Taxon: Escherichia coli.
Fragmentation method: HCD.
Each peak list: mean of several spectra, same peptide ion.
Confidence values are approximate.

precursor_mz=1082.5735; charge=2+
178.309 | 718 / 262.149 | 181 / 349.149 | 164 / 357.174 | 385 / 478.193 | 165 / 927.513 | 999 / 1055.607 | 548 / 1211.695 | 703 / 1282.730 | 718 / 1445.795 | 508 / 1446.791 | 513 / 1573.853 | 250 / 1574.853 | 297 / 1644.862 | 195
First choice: IENYAQYAGVKPEQVLVSR
Conf.: very strong
Monoisotopic mass: 2163.1324 Da
Backbone bonds with an ion: 8 of 18
Protein: Histidinol-phosphate aminotransferase (hisC, P06986)
Residues: 64-82
Explained peaks:
178.309 | 718 unassigned / 262.149 | 181 y_2 / 349.149 | 164 int(NYA) / 357.174 | 385 b_3 / 478.193 | 165 int(ENYA) / 927.513 | 999 y_8 / 1055.607 | 548 y_9 / 1211.695 | 703 y_11 / 1282.730 | 718 y_12 / 1445.795 | 508 y_13 / 1446.791 | 513 y_13 M+1 / 1573.853 | 250 y_14 / 1574.853 | 297 y_14 M+1 / 1644.862 | 195 unassigned